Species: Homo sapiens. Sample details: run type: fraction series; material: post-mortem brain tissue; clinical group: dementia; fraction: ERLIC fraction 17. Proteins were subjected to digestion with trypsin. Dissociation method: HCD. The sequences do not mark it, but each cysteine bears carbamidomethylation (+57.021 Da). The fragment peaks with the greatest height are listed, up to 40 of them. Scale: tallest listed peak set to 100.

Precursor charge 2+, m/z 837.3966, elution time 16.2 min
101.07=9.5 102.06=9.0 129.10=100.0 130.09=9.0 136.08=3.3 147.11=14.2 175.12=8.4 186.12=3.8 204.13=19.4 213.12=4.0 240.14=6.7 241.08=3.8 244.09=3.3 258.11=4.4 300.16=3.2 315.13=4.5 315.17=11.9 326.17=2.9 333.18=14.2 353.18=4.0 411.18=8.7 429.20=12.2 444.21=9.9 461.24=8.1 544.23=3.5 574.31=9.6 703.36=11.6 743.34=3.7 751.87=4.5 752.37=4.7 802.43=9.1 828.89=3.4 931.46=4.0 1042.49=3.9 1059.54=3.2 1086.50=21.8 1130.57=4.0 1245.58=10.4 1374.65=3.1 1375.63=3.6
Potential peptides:
- [Acetyl]-EKEDAQEVELQEGK | 99%
Mods: acetylation on the N-terminus
Elemental formula: C69H112N18O30
Calculated mass: 1672.7792 Da
Error: -0.3 ppm
Bonds covered: 13 of 13
From protein: A-kinase anchor protein 12 (AKAP12, Q02952)
Taxon: Homo sapiens
Order not fixed by the main ion series: none
Ions assigned: 129.10: y(1)-H2O, 204.13: y(2), 333.18: y(3), 147.11: y(1), 429.20: b(3), 315.17: y(3)-H2O, 703.36: y(6), 1245.58: y(11), 444.21: y(4)-NH3, 574.31: y(5), 101.07: imm Q, 802.43: y(7), 102.06: imm E, 130.09: y(1)-NH3, 411.18: b(3)-H2O, 461.24: y(4), 752.37: y(13) 2+ isotope, 751.87: y(13) 2+, 315.13: int(DAQ), 258.11: int(QE), 931.46: y(8), 1130.57: y(10), 186.12: y(2)-H2O, 544.23: b(4), 828.89: precursor-NH3 2+, 300.16: b(2), 1059.54: y(9), 1374.65: y(12)